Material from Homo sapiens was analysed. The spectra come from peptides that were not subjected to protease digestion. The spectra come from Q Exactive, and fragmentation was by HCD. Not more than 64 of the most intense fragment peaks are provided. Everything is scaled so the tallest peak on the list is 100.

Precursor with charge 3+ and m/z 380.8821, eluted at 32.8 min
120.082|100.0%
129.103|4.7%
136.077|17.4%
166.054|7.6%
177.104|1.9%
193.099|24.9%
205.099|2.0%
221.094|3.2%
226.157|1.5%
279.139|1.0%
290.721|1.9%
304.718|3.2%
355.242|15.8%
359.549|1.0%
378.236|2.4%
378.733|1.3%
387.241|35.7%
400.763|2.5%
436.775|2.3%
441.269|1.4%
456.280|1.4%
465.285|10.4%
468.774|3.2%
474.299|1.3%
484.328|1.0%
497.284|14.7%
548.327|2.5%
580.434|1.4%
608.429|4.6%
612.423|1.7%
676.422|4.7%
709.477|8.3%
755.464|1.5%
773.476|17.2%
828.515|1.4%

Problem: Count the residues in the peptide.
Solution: A total of 9 residues.

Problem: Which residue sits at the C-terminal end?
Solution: That is methionine (M).

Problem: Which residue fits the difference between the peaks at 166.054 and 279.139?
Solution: A residue mass of 113.084, that of leucine or isoleucine (L/I), matches the observed gap of 113.085.

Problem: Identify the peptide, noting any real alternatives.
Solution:
* FGYPKRLIM(ox) | 0.99

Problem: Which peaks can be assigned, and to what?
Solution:
ion	m/z
y(1)	166.054
y(2)	279.139
y(4)	548.327
y(5)	676.422
y(6)	773.476
y(6)²⁺	387.241
y(7)²⁺	468.774
y(8)²⁺	497.284
b(2)	205.099
y(4)-CH4SO	484.328
y(5)-CH4SO	612.423
y(6)-CH4SO	709.477
y(6)-CH4SO²⁺	355.242
y(7)-CH4SO²⁺	436.775
y(8)-CH4SO²⁺	465.285
a(2)	177.104
parent-CH4SO³⁺	359.549
internal-GY-CO	193.099
internal-GY	221.094
internal-PK	226.157
internal-PKRLI	608.429
immonium F	120.082
immonium Y	136.077

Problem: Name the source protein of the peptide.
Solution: Melanoma-associated antigen F1 (MAGEF1, Q9HAY2), residues 207 to 215.

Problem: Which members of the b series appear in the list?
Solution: b2.